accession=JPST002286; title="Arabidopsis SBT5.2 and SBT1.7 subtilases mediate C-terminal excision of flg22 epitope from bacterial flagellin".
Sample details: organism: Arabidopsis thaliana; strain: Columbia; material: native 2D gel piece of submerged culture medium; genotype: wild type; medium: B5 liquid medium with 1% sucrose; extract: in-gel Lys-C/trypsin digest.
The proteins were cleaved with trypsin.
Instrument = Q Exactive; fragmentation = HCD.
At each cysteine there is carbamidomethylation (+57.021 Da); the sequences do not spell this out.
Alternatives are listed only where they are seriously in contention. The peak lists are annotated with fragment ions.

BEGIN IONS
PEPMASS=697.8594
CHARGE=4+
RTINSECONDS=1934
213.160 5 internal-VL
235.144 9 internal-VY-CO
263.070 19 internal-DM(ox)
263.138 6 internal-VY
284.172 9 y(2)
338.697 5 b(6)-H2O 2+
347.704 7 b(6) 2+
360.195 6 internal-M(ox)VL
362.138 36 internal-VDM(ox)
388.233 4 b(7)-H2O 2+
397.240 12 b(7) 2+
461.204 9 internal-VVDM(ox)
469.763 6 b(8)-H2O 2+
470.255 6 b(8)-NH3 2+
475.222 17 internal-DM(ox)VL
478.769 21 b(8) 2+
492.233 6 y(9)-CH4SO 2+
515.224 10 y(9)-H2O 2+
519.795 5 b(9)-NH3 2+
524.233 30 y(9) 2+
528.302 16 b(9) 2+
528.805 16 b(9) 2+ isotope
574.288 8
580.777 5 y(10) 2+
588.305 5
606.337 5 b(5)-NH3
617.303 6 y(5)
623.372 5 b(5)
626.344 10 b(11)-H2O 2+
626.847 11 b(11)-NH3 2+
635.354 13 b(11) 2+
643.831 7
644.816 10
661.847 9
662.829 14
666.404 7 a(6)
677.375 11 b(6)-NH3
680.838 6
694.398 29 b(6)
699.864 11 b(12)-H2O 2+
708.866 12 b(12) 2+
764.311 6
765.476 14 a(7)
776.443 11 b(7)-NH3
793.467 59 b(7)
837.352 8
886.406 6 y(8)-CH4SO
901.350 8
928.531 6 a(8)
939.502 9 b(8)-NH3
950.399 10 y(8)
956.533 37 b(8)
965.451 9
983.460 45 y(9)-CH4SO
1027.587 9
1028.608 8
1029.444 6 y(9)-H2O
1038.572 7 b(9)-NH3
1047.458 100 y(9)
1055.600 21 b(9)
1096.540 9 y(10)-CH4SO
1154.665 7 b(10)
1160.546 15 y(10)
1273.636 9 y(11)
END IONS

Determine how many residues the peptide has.
24 residues in total.

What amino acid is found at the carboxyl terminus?
Lysine [K].

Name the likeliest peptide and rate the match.
QQRPLAVYVVDM(ox)VLLPGEM(ox)FGEHK, 99%

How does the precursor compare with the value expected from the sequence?
Taking 697.8595 as the calculated m/z, the error equals -0.1 ppm.

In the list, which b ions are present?
b5, b6, b7, b8, b9, b10, b11 and b12.